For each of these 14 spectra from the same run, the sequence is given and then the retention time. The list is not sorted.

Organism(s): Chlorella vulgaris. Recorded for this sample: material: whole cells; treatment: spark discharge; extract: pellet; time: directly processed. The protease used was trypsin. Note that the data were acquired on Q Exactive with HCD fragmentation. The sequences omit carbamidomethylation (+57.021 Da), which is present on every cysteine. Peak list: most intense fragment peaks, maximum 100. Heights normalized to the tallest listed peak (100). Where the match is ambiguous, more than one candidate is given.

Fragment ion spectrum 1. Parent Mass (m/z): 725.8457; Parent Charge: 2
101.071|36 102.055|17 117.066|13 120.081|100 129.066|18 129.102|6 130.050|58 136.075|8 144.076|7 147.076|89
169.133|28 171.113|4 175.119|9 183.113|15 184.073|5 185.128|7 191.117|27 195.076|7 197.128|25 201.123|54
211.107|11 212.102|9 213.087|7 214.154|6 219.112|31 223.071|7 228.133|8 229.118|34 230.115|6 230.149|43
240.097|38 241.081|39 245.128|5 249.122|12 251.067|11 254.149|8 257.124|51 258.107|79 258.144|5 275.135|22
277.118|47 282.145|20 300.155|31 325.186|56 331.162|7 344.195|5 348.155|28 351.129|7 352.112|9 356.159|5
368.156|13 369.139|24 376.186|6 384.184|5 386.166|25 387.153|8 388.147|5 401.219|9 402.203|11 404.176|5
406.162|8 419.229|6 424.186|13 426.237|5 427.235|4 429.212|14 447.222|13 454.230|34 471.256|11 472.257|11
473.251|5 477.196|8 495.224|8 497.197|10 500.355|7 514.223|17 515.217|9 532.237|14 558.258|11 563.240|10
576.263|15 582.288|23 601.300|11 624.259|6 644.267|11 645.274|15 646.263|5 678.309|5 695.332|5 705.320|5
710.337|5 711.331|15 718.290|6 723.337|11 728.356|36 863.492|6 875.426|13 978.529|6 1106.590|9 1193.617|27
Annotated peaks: y1 (147.076); y2 (275.135); y3 (404.176); y4 (532.237); y6 (728.356); y7 (875.426); b2 (229.118); b3 (300.155); b4 (447.222); b5 (576.263); b6 (723.337); y1-H2O (129.066); y1-NH3 (130.050); y2-H2O (257.124); y2-NH3 (258.107); y3-H2O (386.166); y3-NH3 (387.153); y4-H2O (514.223); y6-NH3 (711.331); b2-H2O (211.107); b3-H2O (282.145); b4-H2O (429.212); b5-H2O (558.258); b6-H2O (705.320); a1 (102.055); a2 (201.123); a4 (419.229); PV-CO internal (169.133); VA internal (171.113); AF-CO internal (191.117); PV internal (197.128); AF internal (219.112); VQ internal (228.133); FP internal (245.128); FE-CO internal (249.122); FE internal (277.118); PVQ internal (325.186); FPV internal (344.195); AFE internal (348.155); FEF internal (424.186); PVQE internal (454.230); FPVQ internal (472.257); AFEF internal (495.224); PVQEQ internal (582.288); imm Q (101.071); imm F (120.081)
Candidate sequences:
1) EVAFEFPVQEQQ (99%)
tR = 118.7 min

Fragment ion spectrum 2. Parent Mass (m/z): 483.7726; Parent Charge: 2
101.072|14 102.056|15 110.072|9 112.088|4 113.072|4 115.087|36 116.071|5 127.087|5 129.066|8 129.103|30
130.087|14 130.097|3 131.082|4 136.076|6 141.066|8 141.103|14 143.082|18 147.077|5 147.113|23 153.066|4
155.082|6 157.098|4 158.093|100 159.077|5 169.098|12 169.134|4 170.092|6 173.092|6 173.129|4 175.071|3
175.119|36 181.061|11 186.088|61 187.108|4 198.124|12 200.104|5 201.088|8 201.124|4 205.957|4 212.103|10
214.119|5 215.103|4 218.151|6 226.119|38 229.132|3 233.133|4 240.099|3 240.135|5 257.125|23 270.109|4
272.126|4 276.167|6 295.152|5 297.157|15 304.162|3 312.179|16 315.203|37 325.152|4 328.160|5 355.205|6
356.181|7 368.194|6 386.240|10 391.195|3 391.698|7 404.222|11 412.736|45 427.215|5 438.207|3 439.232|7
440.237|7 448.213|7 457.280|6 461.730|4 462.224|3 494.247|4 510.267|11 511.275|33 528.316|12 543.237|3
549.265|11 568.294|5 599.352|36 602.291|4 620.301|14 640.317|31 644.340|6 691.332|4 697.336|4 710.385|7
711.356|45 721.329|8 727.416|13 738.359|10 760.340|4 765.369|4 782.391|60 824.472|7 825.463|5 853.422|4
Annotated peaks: y1 (147.113); y2 (218.151); y3 (315.203); y4 (386.240); y5 (457.280); y6 (528.316); y7 (599.352); y8 (727.416); y9 (824.472); y9(2+) (412.736); b2 (143.082); b3 (240.135); b4 (368.194); b5 (439.232); b6 (510.267); y1-H2O (129.103); y1-NH3 (130.087); y2-NH3 (201.124); y8-NH3 (710.385); y9-NH3(2+) (404.222); a2 (115.087); AAA internal (214.119); APQ internal (297.157); imm Q (101.072)
Candidate sequences:
1) AAPQAAAAPAK (99%)
tR = 10.1 min

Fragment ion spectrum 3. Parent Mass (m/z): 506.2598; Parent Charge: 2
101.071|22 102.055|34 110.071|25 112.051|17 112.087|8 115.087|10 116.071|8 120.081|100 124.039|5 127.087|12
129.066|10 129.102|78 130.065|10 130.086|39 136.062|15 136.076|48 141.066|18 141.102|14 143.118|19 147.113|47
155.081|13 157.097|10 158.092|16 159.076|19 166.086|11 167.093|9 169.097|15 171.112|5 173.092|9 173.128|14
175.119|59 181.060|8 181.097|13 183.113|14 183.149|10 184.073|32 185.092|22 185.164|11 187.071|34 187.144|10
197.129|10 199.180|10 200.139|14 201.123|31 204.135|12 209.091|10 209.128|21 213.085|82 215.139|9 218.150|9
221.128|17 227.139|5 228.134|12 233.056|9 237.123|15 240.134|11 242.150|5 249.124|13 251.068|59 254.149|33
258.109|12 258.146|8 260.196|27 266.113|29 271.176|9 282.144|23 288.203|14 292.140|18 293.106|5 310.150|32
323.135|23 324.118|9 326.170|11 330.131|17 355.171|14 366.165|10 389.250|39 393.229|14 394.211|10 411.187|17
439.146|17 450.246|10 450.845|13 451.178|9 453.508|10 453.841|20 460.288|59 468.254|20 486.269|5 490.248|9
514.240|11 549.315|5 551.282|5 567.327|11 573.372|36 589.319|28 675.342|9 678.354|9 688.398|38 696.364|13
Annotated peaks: y1 (175.119); y2 (288.203); y3 (389.250); y4 (460.288); y5 (573.372); y6 (688.398); y7(2+) (393.229); b3 (324.118); b4 (439.146); y1-NH3 (158.092); y2-NH3 (271.176); imm Q (101.071); imm R-NH3 (112.087)
Candidate sequences:
1) (pyro)-QDPDLATLR (99%)
tR = 82.6 min

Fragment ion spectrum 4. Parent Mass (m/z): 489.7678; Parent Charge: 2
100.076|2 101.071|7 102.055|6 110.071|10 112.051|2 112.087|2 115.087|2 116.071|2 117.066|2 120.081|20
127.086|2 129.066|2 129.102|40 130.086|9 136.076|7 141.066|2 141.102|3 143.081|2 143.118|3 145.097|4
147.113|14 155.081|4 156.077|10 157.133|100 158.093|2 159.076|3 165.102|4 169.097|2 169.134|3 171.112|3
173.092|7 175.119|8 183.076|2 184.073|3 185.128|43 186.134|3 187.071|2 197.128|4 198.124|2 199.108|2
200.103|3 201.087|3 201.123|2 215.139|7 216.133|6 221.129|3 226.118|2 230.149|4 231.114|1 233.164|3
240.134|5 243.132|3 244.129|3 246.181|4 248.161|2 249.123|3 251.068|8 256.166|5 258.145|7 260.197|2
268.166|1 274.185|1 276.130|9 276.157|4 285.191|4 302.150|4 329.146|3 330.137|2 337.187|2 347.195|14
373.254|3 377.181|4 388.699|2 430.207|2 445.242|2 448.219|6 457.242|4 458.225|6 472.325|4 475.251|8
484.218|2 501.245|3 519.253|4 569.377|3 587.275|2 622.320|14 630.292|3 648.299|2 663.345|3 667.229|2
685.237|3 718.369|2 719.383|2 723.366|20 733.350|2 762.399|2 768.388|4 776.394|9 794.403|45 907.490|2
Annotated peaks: y1 (147.113); y2 (276.157); y3 (347.195); y4 (475.251); y5 (622.320); y6 (723.366); y7 (794.403); y8 (907.490); b2 (185.128); b3 (256.166); y1-H2O (129.102); y1-NH3 (130.086); y2-H2O (258.145); y4-H2O (457.242); y4-NH3 (458.225); y7-H2O (776.394); y7-H2O(2+) (388.699); y8-H2O(2+) (445.242); a2 (157.133); AT-CO internal (145.097); AT-H2O internal (155.081); AT internal (173.092); AE-H2O internal (183.076); QA internal (200.103); AE internal (201.087); TF-CO internal (221.129); TF-H2O internal (231.114); TF internal (249.123); QAE internal (329.146); TFQ internal (377.181); ATFQ internal (448.219); imm Q (101.071); imm E (102.055); imm F (120.081)
Candidate sequences:
1) ALATFQAEK (99%)
tR = 37.8 min

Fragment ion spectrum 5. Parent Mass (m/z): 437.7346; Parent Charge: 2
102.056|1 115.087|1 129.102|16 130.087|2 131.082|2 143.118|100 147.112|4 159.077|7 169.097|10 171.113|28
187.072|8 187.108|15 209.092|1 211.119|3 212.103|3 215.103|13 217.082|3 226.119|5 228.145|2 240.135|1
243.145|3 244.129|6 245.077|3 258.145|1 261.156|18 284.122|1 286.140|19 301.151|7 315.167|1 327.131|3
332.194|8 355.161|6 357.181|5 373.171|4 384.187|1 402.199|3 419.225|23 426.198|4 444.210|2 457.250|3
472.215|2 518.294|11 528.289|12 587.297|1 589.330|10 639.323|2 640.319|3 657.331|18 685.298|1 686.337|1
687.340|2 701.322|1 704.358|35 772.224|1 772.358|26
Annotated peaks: y1 (147.112); y2 (261.156); y3 (332.194); y4 (419.225); y5 (518.294); y6 (589.330); y7 (704.358); b2 (171.113); b3 (286.140); b4 (357.181); y1-H2O (129.102); y1-NH3 (130.087); y2-H2O (243.145); y2-NH3 (244.129); y3-NH3 (315.167); y4-NH3 (402.199); a2 (143.118); a3 (258.145); SA-CO internal (131.082); SA internal (159.077); VS-H2O internal (169.097); DA internal (187.072); VS internal (187.108); VD internal (215.103); DAVS internal (373.171)
Candidate sequences:
1) AVDAVSANK (99%)
tR = 11.3 min

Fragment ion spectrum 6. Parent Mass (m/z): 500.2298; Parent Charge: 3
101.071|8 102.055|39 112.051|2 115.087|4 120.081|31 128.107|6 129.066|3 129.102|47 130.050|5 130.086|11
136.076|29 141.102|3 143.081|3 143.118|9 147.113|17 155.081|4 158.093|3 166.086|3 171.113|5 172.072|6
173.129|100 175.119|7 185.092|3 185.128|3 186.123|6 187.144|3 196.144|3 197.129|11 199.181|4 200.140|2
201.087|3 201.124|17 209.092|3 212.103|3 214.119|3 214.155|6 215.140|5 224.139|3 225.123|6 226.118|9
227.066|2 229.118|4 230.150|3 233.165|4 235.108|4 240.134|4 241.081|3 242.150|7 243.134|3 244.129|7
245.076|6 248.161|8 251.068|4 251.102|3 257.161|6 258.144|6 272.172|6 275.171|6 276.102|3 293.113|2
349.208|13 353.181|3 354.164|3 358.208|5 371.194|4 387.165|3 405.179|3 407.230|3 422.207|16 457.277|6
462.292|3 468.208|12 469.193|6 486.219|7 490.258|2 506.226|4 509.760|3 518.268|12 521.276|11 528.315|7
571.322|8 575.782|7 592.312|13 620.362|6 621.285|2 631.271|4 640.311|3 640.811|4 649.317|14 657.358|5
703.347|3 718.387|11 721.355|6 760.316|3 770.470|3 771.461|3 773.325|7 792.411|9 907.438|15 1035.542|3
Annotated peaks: y1 (147.113); y2 (275.171); y3 (422.207); y4 (521.276); y5 (592.312); y6 (721.355); b2 (242.150); b3 (371.194); b4 (486.219); y1-H2O (129.102); y1-NH3 (130.086); y2-H2O (257.161); y2-NH3 (258.144); y3-CH4SO (358.208); y3-NH3 (405.179); y4-CH4SO (457.277); y5-CH4SO (528.315); y6-CH4SO (657.358); y6-H2O (703.347); b2-H2O (224.139); b2-NH3 (225.123); b3-H2O (353.181); b3-NH3 (354.164); b4-H2O (468.208); b4-NH3 (469.193); b5-H2O (631.271); b6-H2O (760.316); a1 (101.071); a2 (214.155); imm E (102.055); imm Y (136.076)
Candidate sequences:
1) QLEDYEEAVM(ox)QK (99%)
tR = 65.1 min

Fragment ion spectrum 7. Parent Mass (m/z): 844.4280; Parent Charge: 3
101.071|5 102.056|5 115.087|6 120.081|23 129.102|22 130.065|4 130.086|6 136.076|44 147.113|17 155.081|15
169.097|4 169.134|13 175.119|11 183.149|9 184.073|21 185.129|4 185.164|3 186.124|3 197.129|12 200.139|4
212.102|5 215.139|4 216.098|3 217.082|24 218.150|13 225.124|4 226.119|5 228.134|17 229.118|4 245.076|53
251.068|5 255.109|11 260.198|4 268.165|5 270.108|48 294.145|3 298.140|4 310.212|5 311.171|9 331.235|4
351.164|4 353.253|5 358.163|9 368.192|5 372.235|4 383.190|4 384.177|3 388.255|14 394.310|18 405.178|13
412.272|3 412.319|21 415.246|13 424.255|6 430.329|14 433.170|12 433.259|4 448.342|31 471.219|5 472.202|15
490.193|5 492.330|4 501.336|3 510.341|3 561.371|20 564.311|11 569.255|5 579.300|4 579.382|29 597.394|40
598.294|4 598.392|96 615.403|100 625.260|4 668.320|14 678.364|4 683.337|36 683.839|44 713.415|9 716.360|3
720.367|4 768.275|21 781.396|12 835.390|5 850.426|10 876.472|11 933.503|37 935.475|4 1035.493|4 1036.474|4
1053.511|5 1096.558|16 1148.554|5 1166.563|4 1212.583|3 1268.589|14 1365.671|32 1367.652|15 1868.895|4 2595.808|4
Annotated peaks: y1 (147.113); y2 (218.150); y3 (331.235); y4 (388.255); y5 (501.336); y6 (598.392); y7 (713.415); y8 (876.472); y9 (933.503); y10 (1096.558); y13 (1365.671); y13(2+) (683.337); b2 (245.076); b3 (358.163); b4 (472.202); b5 (569.255); b6 (668.320); b7 (781.396); b10 (1053.511); y1-H2O (129.102); y1-NH3 (130.086); y2-H2O (200.139); b10-H2O (1035.493); b10-NH3 (1036.474); a2 (217.082); LPG internal (268.165); PGD internal (270.108); PVL internal (310.212); NPV internal (311.171); LPGD internal (383.190); INPV internal (424.255); PGDY internal (433.170); PGDYG internal (490.193); imm E (102.056); imm Y (136.076); y13(2+) 13C (683.839)
Candidate sequences:
1) DEINPVLNGTLPGDYGYDPLGLAK (99%)
tR = 152.9 min

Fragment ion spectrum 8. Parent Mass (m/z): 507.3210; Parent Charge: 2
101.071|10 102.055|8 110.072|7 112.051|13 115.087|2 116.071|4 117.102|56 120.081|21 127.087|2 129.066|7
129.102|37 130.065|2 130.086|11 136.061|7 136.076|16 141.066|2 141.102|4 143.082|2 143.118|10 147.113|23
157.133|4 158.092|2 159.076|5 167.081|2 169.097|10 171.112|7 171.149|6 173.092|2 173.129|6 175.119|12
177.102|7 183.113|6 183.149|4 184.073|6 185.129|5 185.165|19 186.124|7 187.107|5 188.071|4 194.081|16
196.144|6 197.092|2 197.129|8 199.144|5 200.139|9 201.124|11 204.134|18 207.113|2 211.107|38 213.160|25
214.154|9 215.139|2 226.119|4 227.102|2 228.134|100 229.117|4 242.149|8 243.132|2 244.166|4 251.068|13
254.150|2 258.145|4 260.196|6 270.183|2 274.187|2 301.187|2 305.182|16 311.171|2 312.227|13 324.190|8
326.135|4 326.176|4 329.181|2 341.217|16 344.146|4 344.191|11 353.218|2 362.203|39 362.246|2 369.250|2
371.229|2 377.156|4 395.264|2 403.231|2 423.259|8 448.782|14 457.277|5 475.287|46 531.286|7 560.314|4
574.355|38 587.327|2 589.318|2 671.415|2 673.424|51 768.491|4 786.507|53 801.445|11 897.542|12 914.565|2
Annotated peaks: y1 (147.113); y2 (204.134); y3 (305.182); y4 (362.203); y5 (475.287); y6 (574.355); y7 (673.424); y8 (786.507); y9 (914.565); b2 (228.134); b3 (341.217); y1-H2O (129.102); y1-NH3 (130.086); y2-H2O (186.124); y2-NH3 (187.107); y4-H2O (344.191); y5-H2O (457.277); y8-H2O (768.491); y9-NH3 (897.542); y9-H2O(2+) (448.782); b2-NH3 (211.107); b3-NH3 (324.190); b4-NH3 (423.259); a2 (200.139); GT-H2O internal (141.066); LG-CO internal (143.118); GT internal (159.076); LG internal (171.112); VV-CO internal (171.149); IV-CO internal (185.165); VV internal (199.144); IV internal (213.160); QI-CO internal (214.154); QI internal (242.149); VLG internal (270.183); IVV internal (312.227); LGTG internal (329.181); VVLG internal (369.250); VLGT internal (371.229); imm Q (101.071)
Candidate sequences:
1) VQIVVLGTGK (99%)
tR = 67.3 min

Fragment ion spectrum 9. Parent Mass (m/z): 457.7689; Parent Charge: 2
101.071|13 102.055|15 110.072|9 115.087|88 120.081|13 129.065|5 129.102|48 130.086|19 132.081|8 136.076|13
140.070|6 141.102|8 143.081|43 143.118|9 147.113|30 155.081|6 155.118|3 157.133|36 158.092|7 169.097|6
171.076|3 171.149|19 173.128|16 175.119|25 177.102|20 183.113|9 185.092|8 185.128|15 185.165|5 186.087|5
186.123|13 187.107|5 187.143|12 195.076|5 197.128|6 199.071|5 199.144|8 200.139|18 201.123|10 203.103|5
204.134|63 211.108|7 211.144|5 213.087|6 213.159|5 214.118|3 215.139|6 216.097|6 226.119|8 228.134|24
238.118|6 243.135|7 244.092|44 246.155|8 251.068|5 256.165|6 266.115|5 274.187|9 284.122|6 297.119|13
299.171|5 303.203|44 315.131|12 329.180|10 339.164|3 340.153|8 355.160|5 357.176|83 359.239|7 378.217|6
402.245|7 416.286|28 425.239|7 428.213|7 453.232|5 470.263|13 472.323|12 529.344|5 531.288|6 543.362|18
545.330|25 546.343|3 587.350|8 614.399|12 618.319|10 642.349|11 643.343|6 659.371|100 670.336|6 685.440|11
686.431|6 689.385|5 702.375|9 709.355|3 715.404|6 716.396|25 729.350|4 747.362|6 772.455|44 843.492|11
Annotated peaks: y1 (147.113); y2 (204.134); y3 (303.203); y4 (416.286); y5 (545.330); y6 (659.371); y7 (772.455); y8 (843.492); b2 (143.081); b3 (256.165); y1-H2O (129.102); y1-NH3 (130.086); y2-H2O (186.123); y2-NH3 (187.107); y6-NH3 (642.349); y7-NH3(2+) (378.217); a2 (115.087); AIN internal (299.171); INE-H2O internal (339.164); INE internal (357.176); AINE internal (428.213); INEL internal (470.263); imm E (102.055)
Candidate sequences:
1) AAINELVGK (99%)
tR = 52.3 min

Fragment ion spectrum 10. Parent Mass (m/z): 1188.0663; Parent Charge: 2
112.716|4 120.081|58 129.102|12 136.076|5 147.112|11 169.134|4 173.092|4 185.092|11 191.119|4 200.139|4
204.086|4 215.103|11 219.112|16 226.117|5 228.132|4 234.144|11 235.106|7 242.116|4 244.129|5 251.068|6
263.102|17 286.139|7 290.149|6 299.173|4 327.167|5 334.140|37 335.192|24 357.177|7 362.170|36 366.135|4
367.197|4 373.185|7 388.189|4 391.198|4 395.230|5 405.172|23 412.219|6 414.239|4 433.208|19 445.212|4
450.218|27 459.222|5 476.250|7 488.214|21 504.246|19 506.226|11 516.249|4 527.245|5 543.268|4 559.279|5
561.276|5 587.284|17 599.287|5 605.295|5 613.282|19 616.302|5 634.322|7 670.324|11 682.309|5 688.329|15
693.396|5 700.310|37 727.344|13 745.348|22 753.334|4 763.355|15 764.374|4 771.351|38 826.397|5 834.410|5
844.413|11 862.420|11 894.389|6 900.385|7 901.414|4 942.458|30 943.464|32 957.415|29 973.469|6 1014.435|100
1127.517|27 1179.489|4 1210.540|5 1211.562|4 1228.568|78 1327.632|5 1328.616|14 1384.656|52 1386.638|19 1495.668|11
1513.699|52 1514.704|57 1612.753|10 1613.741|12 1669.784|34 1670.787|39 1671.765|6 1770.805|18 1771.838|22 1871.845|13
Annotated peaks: y1 (147.112); y2 (234.144); y3 (335.192); y4 (450.218); y5 (613.282); y6 (700.310); y7 (771.351); y8 (900.385); y9 (957.415); y10 (1014.435); y11 (1127.517); y12 (1228.568); y13 (1327.632); y14 (1384.656); y15 (1513.699); y16 (1612.753); y17 (1669.784); b2 (215.103); b3 (362.170); b4 (433.208); b5 (504.246); b6 (605.295); b8 (763.355); b9 (862.420); y1-H2O (129.102); y6-H2O (682.309); y7-H2O (753.334); y17-H2O(2+) (826.397); b6-H2O (587.284); b7-H2O (688.329); b8-H2O (745.348); b9-H2O (844.413); b10-H2O (973.469); a5 (476.250); AT internal (173.092); FA-CO internal (191.119); FA internal (219.112); AAT-H2O internal (226.117); LGG internal (228.132); DF-CO internal (235.106); AAT internal (244.129); DF internal (263.102); GVE internal (286.139); FAA internal (290.149); DFA internal (334.140); LGGE internal (357.177); FAAT internal (391.198); imm F (120.081); imm Y (136.076); y15 13C (1514.704); y17 13C (1670.787)
Candidate sequences:
1) VDFAATTGVEGVTLGGEASYDTSK (99%)
tR = 113.9 min

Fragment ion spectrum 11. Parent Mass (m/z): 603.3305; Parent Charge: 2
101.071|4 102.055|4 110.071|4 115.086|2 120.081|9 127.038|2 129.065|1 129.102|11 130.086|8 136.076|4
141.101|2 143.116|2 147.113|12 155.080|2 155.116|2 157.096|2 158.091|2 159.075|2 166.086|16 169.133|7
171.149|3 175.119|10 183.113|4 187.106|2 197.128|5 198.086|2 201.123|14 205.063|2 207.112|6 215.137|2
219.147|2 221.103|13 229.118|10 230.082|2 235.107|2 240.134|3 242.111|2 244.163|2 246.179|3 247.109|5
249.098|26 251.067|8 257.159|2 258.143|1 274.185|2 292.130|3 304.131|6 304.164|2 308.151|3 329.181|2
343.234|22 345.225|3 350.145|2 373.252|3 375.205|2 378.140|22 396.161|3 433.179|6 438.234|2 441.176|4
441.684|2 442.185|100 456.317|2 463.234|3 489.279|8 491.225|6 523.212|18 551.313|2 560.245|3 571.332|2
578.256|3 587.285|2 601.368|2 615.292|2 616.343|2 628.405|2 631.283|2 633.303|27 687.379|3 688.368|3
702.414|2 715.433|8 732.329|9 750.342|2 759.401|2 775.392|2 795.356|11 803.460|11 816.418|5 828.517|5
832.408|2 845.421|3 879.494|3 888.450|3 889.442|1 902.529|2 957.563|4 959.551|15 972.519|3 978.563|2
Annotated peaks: y1 (147.113); y2 (246.179); y3 (343.234); y4 (456.317); y6 (628.405); y7 (715.433); y8 (828.517); y9 (957.563); b2 (249.098); b3 (378.140); b4 (491.225); b5 (578.256); b7 (750.342); y1-H2O (129.102); y1-NH3 (130.086); b5-H2O (560.245); b6-H2O (631.283); b7-H2O (732.329); b8-H2O (845.421); a2 (221.103); a3 (350.145); imm Q (101.071); imm E (102.055); imm H (110.071)
Candidate sequences:
1) (pyro)-QHELSATLPVK (99%)
tR = 66.6 min

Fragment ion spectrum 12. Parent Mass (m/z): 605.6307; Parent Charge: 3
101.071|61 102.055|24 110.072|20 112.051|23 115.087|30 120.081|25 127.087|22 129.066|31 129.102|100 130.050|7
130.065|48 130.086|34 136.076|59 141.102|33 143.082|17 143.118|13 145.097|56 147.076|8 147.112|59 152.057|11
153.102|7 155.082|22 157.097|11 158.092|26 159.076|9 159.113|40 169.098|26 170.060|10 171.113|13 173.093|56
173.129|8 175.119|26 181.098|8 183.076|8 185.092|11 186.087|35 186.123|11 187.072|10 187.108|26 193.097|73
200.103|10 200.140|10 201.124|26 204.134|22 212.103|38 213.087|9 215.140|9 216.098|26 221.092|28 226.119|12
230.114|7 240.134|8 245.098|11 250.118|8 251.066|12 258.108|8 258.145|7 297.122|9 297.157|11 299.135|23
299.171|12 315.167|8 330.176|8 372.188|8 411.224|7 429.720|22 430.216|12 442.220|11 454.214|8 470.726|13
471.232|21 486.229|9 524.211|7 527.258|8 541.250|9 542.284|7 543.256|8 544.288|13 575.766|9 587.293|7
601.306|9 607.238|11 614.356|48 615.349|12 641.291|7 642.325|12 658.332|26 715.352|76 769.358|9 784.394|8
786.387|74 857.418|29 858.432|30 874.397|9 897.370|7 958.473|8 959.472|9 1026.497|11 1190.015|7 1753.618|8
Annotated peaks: y1 (147.112); y4 (544.288); y5 (601.306); y6 (658.332); y7 (715.352); y8 (786.387); y12(2+) (587.293); b2 (173.093); b3 (230.114); b5 (486.229); b6 (543.256); b7 (642.325); b9 (857.418); b10 (958.473); y1-H2O (129.102); y1-NH3 (130.086); y3-NH3 (430.216); y4-NH3 (527.258); y8-NH3 (769.358); y10-H2O(2+) (470.726); y10-NH3(2+) (471.232); y16-H2O(2+) (784.394); b2-H2O (155.082); b3-H2O (212.103); a2 (145.097); AGG internal (186.087); AAG internal (200.103); VSQ-H2O internal (297.157); VSQ internal (315.167); QGVS internal (372.188); imm Q (101.071); b10 13C (959.472)
Candidate sequences:
1) TAGQQGVSQTAAGGGPNWK (99%)
tR = 42.8 min

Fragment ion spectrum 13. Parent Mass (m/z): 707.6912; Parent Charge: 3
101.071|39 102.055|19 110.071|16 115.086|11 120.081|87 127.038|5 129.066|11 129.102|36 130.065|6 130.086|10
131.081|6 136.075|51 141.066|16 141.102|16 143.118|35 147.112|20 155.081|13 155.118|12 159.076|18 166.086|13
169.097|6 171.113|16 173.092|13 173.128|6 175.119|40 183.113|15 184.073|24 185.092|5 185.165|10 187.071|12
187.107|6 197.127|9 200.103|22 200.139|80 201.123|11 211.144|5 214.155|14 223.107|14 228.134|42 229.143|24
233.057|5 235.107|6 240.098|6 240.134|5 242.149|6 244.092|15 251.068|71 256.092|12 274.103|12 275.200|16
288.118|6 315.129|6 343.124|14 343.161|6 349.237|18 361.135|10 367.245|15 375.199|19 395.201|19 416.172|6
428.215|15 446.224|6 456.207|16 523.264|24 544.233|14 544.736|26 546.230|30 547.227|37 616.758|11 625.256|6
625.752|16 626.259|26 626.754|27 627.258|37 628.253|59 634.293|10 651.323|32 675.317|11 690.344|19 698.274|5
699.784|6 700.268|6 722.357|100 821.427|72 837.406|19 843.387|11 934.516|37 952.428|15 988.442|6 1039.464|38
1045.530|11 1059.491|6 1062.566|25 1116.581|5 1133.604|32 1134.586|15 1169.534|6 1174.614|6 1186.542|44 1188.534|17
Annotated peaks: y1 (175.119); y3 (395.201); y4 (523.264); y5 (651.323); y6 (722.357); y7 (821.427); y8 (934.516); y9 (1062.566); y10 (1133.604); b2 (159.076); b3 (274.103); b4 (361.135); b11 (1059.491); y5-NH3 (634.293); y9-NH3 (1045.530); y10-NH3 (1116.581); b2-H2O (141.066); b3-H2O (256.092); b4-H2O (343.124); b5-H2O (456.207); b12-H2O (1169.534); a2 (131.081); TAD internal (288.118); ADQ internal (315.129); DQV internal (343.161); imm Q (101.071); imm Y (136.075)
Candidate sequences:
1) GTDSITADQVAQLVAQQGYR (99%)
Likely co-fragmented peptide: NLFSDFSEVAER/2 at m/z 707.34, with b2 (228.134); b3 (375.199); y6 (690.344); y7 (837.406); y9 (1039.464); y10 (1186.542)
tR = 116.5 min

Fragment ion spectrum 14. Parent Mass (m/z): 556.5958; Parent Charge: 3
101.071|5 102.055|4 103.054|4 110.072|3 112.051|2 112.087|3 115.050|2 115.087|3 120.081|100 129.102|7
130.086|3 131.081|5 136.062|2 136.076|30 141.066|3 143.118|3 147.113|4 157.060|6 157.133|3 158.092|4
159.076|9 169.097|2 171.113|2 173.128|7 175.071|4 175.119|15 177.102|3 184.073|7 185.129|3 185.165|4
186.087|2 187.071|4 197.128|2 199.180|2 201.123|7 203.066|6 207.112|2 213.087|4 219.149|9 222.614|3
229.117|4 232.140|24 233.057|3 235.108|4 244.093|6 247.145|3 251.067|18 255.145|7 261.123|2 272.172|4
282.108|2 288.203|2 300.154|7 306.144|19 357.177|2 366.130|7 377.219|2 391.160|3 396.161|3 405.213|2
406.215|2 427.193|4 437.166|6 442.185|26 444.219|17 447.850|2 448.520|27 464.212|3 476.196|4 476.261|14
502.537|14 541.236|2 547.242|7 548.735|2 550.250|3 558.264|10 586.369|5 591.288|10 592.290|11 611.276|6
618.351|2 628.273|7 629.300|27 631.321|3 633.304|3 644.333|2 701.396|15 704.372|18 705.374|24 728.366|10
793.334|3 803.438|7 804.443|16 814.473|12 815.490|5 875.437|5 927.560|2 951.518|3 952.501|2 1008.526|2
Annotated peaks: y1 (175.119); y2 (232.140); y4 (444.219); y4(2+) (222.614); y5 (558.264); y6 (629.300); y7 (728.366); y8 (875.437); b2 (203.066); b3 (366.130); b4 (437.166); b5 (550.250); b7 (793.334); y1-NH3 (158.092); y4-NH3 (427.193); y5-NH3 (541.236); a2 (175.071); ALD internal (300.154); LDQ internal (357.177); DQF internal (391.160); imm Q (101.071); imm R-NH3 (112.087); imm F (120.081); imm Y (136.076)
Candidate sequences:
1) SDYALDQFVANPDGR (99%)
tR = 99.9 min